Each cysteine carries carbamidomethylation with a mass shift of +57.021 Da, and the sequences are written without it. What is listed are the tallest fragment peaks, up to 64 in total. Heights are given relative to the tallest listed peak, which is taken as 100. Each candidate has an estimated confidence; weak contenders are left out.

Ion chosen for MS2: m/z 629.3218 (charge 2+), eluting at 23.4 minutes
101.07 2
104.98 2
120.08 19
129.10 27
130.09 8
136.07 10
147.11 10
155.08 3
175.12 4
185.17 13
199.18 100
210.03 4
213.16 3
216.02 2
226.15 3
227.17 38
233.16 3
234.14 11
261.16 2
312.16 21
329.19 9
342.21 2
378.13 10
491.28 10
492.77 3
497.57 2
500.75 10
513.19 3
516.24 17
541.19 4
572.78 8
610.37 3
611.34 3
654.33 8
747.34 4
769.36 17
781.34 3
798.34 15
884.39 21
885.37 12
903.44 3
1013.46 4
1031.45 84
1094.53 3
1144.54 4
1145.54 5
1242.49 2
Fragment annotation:
* 199.18 = a2+
* 1031.45 = y8+
* 227.17 = b2+
* 129.10 = y1-H2O+
* 884.39 = y7+
* 120.08 = Imm-F
* 516.24 = y8++
* 769.36 = y6+
* 234.14 = y2+
* 378.13 = internal FDD
* 136.07 = Imm-Y
* 147.11 = y1+
* 491.28 = y4+
* 572.78 = y9++
* 654.33 = y5+
* 130.09 = y1-NH3+
* 1144.54 = y9+
* 1013.46 = y8-H2O+
* 233.16 = internal IF-CO
* 261.16 = internal IF
What it could be:
* IIFDDYKESK [0.99]
Formula: C58H88N12O19
Share of listed intensity explained: 74%
Backbone bonds with an ion: 8 of 9
Protein: Immunity protein WapI (wapI, Q07836)
Protein's organism: Bacillus subtilis

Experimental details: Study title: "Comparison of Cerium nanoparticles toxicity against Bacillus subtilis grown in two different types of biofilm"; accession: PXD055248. Source species: Bacillus subtilis. The sample: strain: NCIB3610. Digestion of the proteins employed trypsin. Instrument for these spectra: Q Exactive.